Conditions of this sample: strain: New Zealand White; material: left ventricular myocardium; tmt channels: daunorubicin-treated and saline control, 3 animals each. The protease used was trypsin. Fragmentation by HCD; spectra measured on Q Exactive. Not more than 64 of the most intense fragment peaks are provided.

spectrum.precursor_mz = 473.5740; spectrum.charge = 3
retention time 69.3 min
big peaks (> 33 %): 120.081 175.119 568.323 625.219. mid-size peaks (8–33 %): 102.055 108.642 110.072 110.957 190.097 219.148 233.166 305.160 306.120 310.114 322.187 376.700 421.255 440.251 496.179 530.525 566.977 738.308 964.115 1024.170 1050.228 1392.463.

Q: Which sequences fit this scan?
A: ADHGDELLFVFR (confident, 99%)

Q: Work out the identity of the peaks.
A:
  175.12 y_1+
  322.19 y_2+
  421.26 y_3+
  568.32 y_4+
  496.18 b_5+
  625.22 b_6+
  738.31 b_7+
  305.16 y_2-NH3+
  306.12 b_3-H2O+
  310.11 int(DHG)
  102.06 immonium E
  110.07 immonium H
  120.08 immonium F

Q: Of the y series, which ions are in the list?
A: y1, y2, y3 and y4.

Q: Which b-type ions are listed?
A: b5, b6 and b7.

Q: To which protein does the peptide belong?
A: Carboxylic ester hydrolase (A0A5F9C0P4), residues 455 to 466 (not unique: other genes encoding it, 9).

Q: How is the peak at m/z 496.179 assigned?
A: Identity of m/z 496.179: b_5+ - the first 5 residues (ADHGD), charge 1+.